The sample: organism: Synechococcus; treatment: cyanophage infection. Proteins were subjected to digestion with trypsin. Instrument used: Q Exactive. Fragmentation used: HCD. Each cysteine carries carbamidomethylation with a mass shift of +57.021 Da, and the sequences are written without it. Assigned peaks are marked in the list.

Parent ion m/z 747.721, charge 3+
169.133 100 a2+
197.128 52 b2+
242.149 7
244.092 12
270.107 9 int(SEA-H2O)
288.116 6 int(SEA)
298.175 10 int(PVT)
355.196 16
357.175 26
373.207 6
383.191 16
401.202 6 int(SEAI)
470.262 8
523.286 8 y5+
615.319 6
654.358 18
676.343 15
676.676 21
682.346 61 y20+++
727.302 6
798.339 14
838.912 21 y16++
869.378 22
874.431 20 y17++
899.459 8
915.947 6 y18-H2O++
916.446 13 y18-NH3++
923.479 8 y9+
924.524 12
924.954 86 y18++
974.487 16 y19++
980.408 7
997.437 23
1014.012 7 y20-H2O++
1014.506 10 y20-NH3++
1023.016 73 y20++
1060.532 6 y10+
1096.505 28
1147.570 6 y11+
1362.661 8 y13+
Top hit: PVPVTASNLNTSHSEAIFSAAK
Estimated confidence: 0.90
Formula: C98H157N27O33
Peptide ends: one end was not made by the enzyme